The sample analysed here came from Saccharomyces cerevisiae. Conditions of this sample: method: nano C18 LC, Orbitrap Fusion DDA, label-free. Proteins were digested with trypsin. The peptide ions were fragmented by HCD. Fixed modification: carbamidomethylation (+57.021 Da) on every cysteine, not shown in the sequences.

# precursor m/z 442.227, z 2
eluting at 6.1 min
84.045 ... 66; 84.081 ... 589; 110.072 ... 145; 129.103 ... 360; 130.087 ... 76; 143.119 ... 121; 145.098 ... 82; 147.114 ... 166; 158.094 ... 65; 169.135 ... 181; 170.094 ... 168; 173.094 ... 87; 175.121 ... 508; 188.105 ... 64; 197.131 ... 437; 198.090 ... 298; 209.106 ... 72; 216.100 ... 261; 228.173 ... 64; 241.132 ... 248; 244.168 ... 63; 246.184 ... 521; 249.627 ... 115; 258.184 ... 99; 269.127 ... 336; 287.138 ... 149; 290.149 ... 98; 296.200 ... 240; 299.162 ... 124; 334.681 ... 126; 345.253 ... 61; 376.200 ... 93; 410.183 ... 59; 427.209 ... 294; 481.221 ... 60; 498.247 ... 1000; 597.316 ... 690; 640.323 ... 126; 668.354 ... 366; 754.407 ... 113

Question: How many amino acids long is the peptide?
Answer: Residues: 9.

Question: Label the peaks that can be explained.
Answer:
ion	m/z
y1 +R	175.121
y2 +D	290.149
y3 +H	427.209
y4 +A	498.247
y4++	249.627
y5 +V	597.316
y5++	299.162
y6 +A	668.354
y6++	334.681
b3 +GGT	216.100
b4 +A	287.138
y1-NH3	158.094
y3-NH3	410.183
y4-NH3	481.221
y7-H2O++	376.200
b3-H2O	198.090
b4-H2O	269.127
a3	188.105
int(TA-CO)	145.098
int(TA)	173.094
int(AH)	209.106
Imm-H	110.072

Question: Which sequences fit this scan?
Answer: {"GGTAVAHDR": "very high, 99%"}

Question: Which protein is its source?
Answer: ATP-dependent 6-phosphofructokinase subunit alpha (PFK1, P16861), residues 492 to 500.

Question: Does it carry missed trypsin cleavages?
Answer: No missed sites.

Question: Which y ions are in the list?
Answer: y1, y2, y3, y4, y5 and y6.